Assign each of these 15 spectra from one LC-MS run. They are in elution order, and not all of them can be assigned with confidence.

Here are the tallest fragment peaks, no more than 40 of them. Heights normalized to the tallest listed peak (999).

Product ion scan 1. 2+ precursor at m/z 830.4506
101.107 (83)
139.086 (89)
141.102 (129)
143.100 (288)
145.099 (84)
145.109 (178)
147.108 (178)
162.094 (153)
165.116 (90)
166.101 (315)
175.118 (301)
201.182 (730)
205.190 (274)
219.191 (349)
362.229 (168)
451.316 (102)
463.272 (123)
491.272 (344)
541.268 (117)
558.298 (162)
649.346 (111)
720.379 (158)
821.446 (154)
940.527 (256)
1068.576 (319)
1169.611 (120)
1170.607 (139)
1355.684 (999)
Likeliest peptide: [iTRAQ8plex]-GETGAP[Oxidation]GLVGPTGAR (70%); alternatively another sequence or form (30%)
Neutral mass: 1658.887 Da
Peak identities: 175.118: y1, 362.229: b1, 491.272: b2, 541.268: y6-NH3, 558.298: y6, 649.346: b4, 720.379: b5, 821.446: precursor-H2O++, 940.527: y10, 1068.576: y12, 1169.611: y13, 1170.607: y13 iso1

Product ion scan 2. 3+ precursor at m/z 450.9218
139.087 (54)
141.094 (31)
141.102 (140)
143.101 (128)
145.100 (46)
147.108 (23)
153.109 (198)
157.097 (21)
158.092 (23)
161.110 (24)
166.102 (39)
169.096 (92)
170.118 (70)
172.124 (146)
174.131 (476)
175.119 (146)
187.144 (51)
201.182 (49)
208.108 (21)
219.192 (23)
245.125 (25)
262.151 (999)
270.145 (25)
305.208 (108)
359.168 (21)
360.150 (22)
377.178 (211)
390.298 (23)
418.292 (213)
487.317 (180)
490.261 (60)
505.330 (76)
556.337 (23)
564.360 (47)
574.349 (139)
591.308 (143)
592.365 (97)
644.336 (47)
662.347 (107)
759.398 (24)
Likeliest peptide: [iTRAQ8plex]-LSSPATLN[Deamidated]SR (99%)
Modifications: an iTRAQ 8-plex tag on the N-terminus and deamidation on N8; Calculated monoisotopic mass: 1349.7457 Da; Mass error: -1.6 ppm; Neutral mass: 1349.744 Da
Peak identities: 141.102: internal PA-CO, 158.092: y1-NH3, 169.096: internal PA, 175.119: y1, 245.125: y2-NH3, 262.151: y2, 270.145: internal PAT, 359.168: y3-H2O, 360.150: y3-NH3, 377.178: y3, 390.298: a1, 418.292: b1, 487.317: b2-H2O, 490.261: y4, 505.330: b2, 564.360: a3, 574.349: b3-H2O, 591.308: y5, 592.365: b3, 644.336: y6-H2O, 662.347: y6, 759.398: y7

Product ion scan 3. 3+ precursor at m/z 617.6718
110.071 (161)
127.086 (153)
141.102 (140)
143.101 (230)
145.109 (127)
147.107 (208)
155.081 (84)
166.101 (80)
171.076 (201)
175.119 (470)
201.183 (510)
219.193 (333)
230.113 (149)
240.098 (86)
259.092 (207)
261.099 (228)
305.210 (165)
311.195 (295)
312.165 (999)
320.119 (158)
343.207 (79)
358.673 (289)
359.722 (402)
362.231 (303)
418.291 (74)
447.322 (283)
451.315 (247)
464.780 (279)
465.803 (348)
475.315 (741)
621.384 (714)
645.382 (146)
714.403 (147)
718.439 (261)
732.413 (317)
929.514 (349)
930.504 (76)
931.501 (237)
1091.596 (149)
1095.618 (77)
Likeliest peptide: [iTRAQ8plex]-GLP[Oxidation]GSP[Oxidation]GSSGPP[Oxidation]GK[iTRAQ8plex] (75%); alternatively another sequence or form (25%)
Neutral mass: 1849.994 Da
Peak identities: 305.210: tag ion, 311.195: y3++, 359.722: y4++, 362.231: b1, 447.322: a2, 451.315: y1, 475.315: b2, 621.384: y3, 645.382: b4, 714.403: b5-H2O, 718.439: y4, 732.413: b5, 931.501: y7-H2O

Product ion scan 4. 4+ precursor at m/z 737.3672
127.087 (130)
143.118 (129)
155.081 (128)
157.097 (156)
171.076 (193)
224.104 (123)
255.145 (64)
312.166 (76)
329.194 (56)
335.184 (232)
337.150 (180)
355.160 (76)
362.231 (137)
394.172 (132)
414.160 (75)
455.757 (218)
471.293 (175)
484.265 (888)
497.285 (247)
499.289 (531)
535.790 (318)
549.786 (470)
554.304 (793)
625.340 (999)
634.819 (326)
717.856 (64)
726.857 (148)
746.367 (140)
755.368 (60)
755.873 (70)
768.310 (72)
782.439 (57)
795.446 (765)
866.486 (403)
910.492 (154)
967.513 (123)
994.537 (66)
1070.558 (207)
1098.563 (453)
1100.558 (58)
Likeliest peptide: [iTRAQ8plex]-GHP[Oxidation]GLQGMP[Oxidation]GPSGPSGDSGAAGIAGPAGPR (70%); alternatively another sequence or form (30%)
Neutral mass: 2945.440 Da
Peak identities: 127.087: internal GP-CO, 155.081: internal GP, 171.076: internal P[Oxidation]G, 255.145: y2-NH3, 312.166: y3-NH3, 329.194: y3, 335.184: b4++, 355.160: internal P[Oxidation]GPS, 362.231: b1, 455.757: b6++, 471.293: a2, 484.265: b7++, 497.285: y5, 499.289: b2, 549.786: b8++, 554.304: y6, 625.340: y7, 634.819: b10++, 717.856: b12-H2O++, 726.857: b12++, 746.367: b13-H2O++, 755.368: b13++, 755.873: b13++ iso1, 782.439: b5, 795.446: y9, 866.486: y10, 910.492: b6, 967.513: b7, 994.537: y12, 1098.563: b8

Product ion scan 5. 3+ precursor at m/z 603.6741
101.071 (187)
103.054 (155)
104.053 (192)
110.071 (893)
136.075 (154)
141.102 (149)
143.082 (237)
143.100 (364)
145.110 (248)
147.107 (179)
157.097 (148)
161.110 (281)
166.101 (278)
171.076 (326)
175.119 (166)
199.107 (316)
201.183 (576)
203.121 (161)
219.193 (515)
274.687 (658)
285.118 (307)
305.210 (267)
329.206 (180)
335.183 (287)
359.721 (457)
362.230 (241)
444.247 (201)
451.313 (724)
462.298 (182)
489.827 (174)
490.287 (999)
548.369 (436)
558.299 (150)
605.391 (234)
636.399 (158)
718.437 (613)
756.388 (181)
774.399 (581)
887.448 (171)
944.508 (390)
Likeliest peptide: [iTRAQ8plex]-GQP[Oxidation]GNIGFP[Oxidation]GPK[iTRAQ8plex] (70%); alternatively another sequence or form (30%)
Neutral mass: 1808.000 Da
Peak identities: 101.071: immonium Q, 143.082: internal P[Oxidation]G-CO, 171.076: internal P[Oxidation]G, 274.687: y2++, 285.118: internal P[Oxidation]GN, 305.210: tag ion, 359.721: y4++, 362.230: b1, 451.313: y1, 462.298: a2, 490.287: b2, 548.369: y2, 605.391: y3, 718.437: y4, 756.388: b5-H2O, 774.399: b5, 944.508: b7

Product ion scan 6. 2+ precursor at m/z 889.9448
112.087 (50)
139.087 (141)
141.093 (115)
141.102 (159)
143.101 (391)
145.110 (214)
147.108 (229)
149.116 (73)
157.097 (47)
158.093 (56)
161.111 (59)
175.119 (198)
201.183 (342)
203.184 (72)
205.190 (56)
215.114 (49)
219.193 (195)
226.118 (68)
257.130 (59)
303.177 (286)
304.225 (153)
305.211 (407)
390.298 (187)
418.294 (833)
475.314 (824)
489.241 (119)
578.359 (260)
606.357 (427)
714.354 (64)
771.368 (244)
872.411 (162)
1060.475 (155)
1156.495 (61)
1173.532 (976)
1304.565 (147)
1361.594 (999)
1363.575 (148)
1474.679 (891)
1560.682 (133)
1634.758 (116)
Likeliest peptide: [iTRAQ8plex]-IGMP[Oxidation]GMTGPQGEAGR (95%)
Modifications: an iTRAQ 8-plex tag on the N-terminus and oxidation on P4; Calculated monoisotopic mass: 1777.8758 Da; Mass error: -0.4 ppm; Neutral mass: 1777.875 Da
Peak identities: 112.087: immonium R-NH3, 158.093: y1-NH3, 175.119: y1, 215.114: y2-NH3, 226.118: internal PQ, 303.177: y3, 305.211: tag ion, 390.298: a1, 418.294: b1, 475.314: b2, 489.241: y5, 578.359: a3, 606.357: b3, 714.354: y7, 771.368: y8, 872.411: y9, 1060.475: y11, 1156.495: y12-NH3, 1173.532: y12, 1304.565: y13, 1361.594: y14

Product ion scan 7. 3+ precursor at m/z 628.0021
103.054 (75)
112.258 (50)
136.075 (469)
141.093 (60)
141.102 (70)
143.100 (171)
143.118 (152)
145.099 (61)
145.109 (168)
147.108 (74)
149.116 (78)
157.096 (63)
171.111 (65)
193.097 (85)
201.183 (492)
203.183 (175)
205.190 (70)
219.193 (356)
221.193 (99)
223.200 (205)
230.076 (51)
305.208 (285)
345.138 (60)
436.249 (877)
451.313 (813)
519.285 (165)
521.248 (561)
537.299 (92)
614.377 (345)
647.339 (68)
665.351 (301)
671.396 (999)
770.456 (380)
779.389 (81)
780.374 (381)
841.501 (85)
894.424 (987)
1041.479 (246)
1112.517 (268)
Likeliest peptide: [iTRAQ8plex]-MTQN[Deamidated]NFAVGYK[iTRAQ8plex] (90%); alternatively [iTRAQ8plex]-MTQNN[Deamidated]FAVGYK[iTRAQ8plex] (10%)
The fragments leave the site open.
Modifications: an iTRAQ 8-plex tag on the N-terminus, deamidation on N4 and an iTRAQ 8-plex tag on K11; Calculated monoisotopic mass: 1880.9916 Da; Mass error: -3.8 ppm; Neutral mass: 1880.984 Da
Peak identities (best match): 136.075: immonium Y, 143.118: internal AV-CO, 157.096: internal VG, 171.111: internal AV, 230.076: internal N[Deamidated]N, 305.208: tag ion, 345.138: internal TQN[Deamidated], 436.249: b1, 451.313: y1, 519.285: b2-H2O, 537.299: b2, 614.377: y2, 647.339: b3-H2O, 665.351: b3, 671.396: y3, 770.456: y4, 780.374: b4, 841.501: y5, 894.424: b5, 1041.479: b6, 1112.517: b7

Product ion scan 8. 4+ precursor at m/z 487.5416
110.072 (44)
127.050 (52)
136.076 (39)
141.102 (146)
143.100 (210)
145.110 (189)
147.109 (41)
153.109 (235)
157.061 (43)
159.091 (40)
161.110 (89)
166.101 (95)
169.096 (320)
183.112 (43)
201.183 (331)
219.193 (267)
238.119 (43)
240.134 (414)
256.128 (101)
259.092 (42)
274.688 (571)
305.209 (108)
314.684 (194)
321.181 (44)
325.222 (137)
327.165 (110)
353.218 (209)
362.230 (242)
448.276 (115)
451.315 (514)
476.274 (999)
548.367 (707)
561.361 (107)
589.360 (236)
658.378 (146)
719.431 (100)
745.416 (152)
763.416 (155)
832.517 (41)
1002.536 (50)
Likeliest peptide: [iTRAQ8plex]-GNLSSPAAIIGNPK[iTRAQ8plex] (99%)
Modifications: an iTRAQ 8-plex tag on the N-terminus and an iTRAQ 8-plex tag on K14; Calculated monoisotopic mass: 1946.1410 Da; Mass error: -1.9 ppm; Neutral mass: 1946.137 Da
Peak identities: 141.102: internal PA-CO, 169.096: internal PA, 238.119: internal SPA-H2O, 240.134: internal PAA, 256.128: internal SPA, 274.688: y2++, 305.209: tag ion, 327.165: internal SPAA, 353.218: internal PAAI, 362.230: b1, 448.276: a2, 451.315: y1, 476.274: b2, 548.367: y2, 561.361: a3, 589.360: b3, 658.378: b4-H2O, 719.431: y4, 745.416: b5-H2O, 763.416: b5, 832.517: y5, 1002.536: b8

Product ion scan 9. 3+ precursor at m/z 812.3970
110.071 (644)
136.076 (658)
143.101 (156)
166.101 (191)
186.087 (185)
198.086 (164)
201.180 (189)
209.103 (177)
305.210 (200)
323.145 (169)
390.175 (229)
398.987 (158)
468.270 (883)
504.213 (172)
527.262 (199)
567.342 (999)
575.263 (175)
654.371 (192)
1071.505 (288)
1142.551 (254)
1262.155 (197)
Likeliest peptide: [iTRAQ8plex]-YVSSGTDGAAGQSLYVANHAY (90%)
Modifications: an iTRAQ 8-plex tag on the N-terminus; Calculated monoisotopic mass: 2434.1708 Da; Mass error: -0.7 ppm; Neutral mass: 2434.169 Da
Peak identities: 110.071: immonium H, 136.076: immonium Y, 186.087: internal GQ, 209.103: internal HA, 305.210: tag ion, 323.145: internal ANH, 390.175: y3, 468.270: b1, 504.213: y4, 567.342: b2, 575.263: y5, 654.371: b3, 1071.505: b8, 1142.551: b9

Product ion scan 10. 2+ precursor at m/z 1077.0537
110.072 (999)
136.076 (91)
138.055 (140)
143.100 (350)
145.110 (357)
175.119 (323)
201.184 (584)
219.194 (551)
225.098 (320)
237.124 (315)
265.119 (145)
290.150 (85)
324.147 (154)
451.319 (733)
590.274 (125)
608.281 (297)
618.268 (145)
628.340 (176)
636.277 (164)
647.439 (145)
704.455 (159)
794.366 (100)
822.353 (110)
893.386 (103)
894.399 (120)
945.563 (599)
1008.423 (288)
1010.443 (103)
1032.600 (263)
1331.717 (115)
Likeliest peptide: TYFSHWADLSPGSGPVK[iTRAQ8plex] (99%)
Modifications: an iTRAQ 8-plex tag on K17; Calculated monoisotopic mass: 2152.0896 Da; Mass error: +1.5 ppm; Neutral mass: 2152.093 Da
Peak identities: 110.072: immonium H, 136.076: immonium Y, 225.098: internal SH, 237.124: a2, 265.119: b2, 324.147: internal HW, 451.319: y1, 608.281: a5, 618.268: b5-H2O, 636.277: b5, 647.439: y3, 704.455: y4, 794.366: a6, 822.353: b6, 893.386: b7, 945.563: y7, 1008.423: b8, 1032.600: y8

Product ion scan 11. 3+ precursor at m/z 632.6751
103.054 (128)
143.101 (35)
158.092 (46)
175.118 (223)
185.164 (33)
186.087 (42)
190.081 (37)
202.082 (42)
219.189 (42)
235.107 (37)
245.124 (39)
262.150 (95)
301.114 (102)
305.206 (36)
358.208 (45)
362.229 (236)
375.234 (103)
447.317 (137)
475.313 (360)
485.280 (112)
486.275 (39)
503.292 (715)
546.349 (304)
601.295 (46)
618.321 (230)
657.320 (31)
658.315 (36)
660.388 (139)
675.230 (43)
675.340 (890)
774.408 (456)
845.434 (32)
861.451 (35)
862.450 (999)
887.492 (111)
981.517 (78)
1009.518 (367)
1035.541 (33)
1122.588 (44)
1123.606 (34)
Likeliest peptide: [iTRAQ8plex]-GLANSDFLVGN[Deamidated]QLSR (99%)
Modifications: an iTRAQ 8-plex tag on the N-terminus and deamidation on N11; Calculated monoisotopic mass: 1895.0055 Da; Mass error: -1.1 ppm; Neutral mass: 1895.003 Da
Peak identities: 158.092: y1-NH3, 175.118: y1, 186.087: internal AN, 202.082: internal NS, 245.124: y2-NH3, 262.150: y2, 301.114: internal GN[Deamidated]Q, 358.208: y3-NH3, 362.229: b1, 375.234: y3, 447.317: a2, 475.313: b2, 485.280: y4-H2O, 503.292: y4, 546.349: b3, 601.295: y5-NH3, 618.321: y5, 657.320: y6-H2O, 658.315: y6-NH3, 660.388: b4, 675.340: y6, 774.408: y7, 845.434: b6-NH3, 862.450: b6, 887.492: y8, 1009.518: b7, 1122.588: b8

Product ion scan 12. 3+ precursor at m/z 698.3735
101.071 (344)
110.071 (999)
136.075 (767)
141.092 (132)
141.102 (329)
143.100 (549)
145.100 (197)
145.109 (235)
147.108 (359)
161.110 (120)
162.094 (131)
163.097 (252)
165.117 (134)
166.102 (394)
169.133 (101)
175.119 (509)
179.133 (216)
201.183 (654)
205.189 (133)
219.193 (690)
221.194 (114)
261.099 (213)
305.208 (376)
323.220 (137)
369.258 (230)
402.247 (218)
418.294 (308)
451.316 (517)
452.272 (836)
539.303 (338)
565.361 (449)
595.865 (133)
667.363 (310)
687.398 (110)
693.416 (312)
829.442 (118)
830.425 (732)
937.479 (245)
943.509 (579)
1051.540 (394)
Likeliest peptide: [iTRAQ8plex]-FLQEN[Deamidated]NVLYQHNLR (85%); alternatively [iTRAQ8plex]-FLQENN[Deamidated]VLYQHNLR (10%)
The fragments leave the site open.
Modifications: an iTRAQ 8-plex tag on the N-terminus and deamidation on N5; Calculated monoisotopic mass: 2092.1008 Da; Mass error: -1.0 ppm; Neutral mass: 2092.099 Da
Peak identities (best match): 101.071: immonium Q, 110.071: immonium H, 136.075: immonium Y, 175.119: y1, 402.247: y3, 452.272: b1, 539.303: y4, 565.361: b2, 667.363: y5, 693.416: b3, 830.425: y6, 937.479: b5, 943.509: y7, 1051.540: b6

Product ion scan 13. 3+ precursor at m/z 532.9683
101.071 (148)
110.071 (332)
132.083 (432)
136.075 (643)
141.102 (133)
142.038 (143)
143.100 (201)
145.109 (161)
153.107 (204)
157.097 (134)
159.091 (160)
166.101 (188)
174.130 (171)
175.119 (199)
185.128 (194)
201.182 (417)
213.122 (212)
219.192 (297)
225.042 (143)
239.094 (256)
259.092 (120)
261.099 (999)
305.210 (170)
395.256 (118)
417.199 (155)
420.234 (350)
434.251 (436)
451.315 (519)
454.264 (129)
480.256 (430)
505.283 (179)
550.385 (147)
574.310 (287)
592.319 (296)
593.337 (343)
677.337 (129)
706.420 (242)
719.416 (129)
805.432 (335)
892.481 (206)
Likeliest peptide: [iTRAQ8plex]-EASIN[Deamidated]ALIFTGR (98%)
Modifications: an iTRAQ 8-plex tag on the N-terminus and deamidation on N5; Calculated monoisotopic mass: 1595.8826 Da; Mass error: +0.3 ppm; Neutral mass: 1595.883 Da
Peak identities: 175.119: y1, 305.210: tag ion, 434.251: b1, 480.256: y4, 505.283: b2, 574.310: b3-H2O, 592.319: b3, 593.337: y5, 706.420: y6, 892.481: y8

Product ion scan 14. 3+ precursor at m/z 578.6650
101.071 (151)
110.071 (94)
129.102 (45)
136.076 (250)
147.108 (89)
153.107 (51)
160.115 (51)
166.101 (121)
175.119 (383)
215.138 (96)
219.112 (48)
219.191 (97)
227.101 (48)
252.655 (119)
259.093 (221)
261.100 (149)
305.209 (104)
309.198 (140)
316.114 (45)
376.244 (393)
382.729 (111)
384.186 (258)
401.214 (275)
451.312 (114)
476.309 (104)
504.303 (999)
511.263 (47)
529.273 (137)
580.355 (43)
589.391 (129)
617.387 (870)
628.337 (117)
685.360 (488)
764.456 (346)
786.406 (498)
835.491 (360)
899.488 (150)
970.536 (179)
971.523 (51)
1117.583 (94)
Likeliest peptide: [iTRAQ8plex]-AQLFDGAFEK[iTRAQ8plex] (90%)
Modifications: an iTRAQ 8-plex tag on the N-terminus and an iTRAQ 8-plex tag on K10; Calculated monoisotopic mass: 1732.9609 Da; Mass error: +7.0 ppm; Neutral mass: 1732.973 Da
Peak identities: 101.071: immonium Q, 305.209: tag ion, 376.244: b1, 451.312: y1, 476.309: a2, 504.303: b2, 580.355: y2, 589.391: a3, 617.387: b3, 764.456: b4, 1117.583: y7

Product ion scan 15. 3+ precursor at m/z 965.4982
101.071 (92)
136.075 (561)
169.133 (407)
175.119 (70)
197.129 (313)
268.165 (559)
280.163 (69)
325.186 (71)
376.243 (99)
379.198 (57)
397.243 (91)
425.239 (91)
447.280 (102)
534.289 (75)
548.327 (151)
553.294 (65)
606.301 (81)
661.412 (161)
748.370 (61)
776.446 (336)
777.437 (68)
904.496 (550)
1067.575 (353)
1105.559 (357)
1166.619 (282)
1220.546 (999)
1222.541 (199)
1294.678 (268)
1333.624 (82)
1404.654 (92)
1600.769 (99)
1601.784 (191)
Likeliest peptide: [iTRAQ8plex]-AATLN[Deamidated]QYVQPVALPSGC[Carbamidomethyl]AAAGTLC[Carbamidomethyl]R (98%)
Modifications: an iTRAQ 8-plex tag on the N-terminus, deamidation on N5, carbamidomethylation on C17 and carbamidomethylation on C24; Calculated monoisotopic mass: 2893.4733 Da; Mass error: -0.2 ppm; Neutral mass: 2893.473 Da
Peak identities: 101.071: immonium Q, 136.075: immonium Y, 169.133: internal PV-CO, 175.119: y1, 197.129: internal PV, 268.165: internal PVA, 325.186: internal VQP, 376.243: b1, 447.280: b2, 548.327: b3, 606.301: y5, 661.412: b4, 748.370: y7, 776.446: b5, 904.496: b6, 1067.575: b7, 1166.619: b8, 1220.546: y12, 1294.678: b9, 1333.624: y13, 1404.654: y14, 1600.769: y16

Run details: The sample comes from Ctenopharyngodon idella. Grass carp were immunised with a targeted-epitope gene vaccine against Vibrio mimicus and the host proteome was compared with a control using iTRAQ labelling. The samples were the same as those used for RNA sequencing. For digestion, trypsin was used. The instrument in this experiment was Q Exactive.